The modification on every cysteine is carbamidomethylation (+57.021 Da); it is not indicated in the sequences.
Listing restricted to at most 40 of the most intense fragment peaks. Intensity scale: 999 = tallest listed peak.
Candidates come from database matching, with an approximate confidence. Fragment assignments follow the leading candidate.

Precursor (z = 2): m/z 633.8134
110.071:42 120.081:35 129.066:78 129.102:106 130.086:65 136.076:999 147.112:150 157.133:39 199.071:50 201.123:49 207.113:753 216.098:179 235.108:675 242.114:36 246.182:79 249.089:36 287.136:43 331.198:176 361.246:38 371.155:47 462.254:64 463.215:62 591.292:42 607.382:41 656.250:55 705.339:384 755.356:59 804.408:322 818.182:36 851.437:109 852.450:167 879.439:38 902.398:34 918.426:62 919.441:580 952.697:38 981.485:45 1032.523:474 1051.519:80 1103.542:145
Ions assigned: y(1)-H2O = 129.102, y(1)-NH3 = 130.086, immonium Y = 136.076, y(1) = 147.112, a(2) = 207.113, b(2) = 235.108, y(2) = 246.182, y(4) = 462.254, b(4) = 463.215, y(5) = 591.292, y(6) = 705.339, y(7) = 804.408, y(8)-NH3 = 902.398, y(8) = 919.441, y(9) = 1032.523, y(10) = 1103.542
Putative peptide: YALDVNESEVK (confidence 99%)
Modified residues: none | Formula: C55H87N13O21 | Matched intensity: 76% | Bonds covered: 9 of 10 | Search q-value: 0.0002 | From protein: Glutamate dehydrogenase (bb8, Q9VCN3) | Location: 131-141 | Order taken from the database: S8-E9

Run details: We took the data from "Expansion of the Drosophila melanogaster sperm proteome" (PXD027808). The analysed material came from Drosophila melanogaster. The sample: strain: w1118; material: sperm from seminal vesicles; time: 7 days old; medium: cornmeal medium. The proteins had been digested by trypsin. For these measurements the instrument was Q Exactive.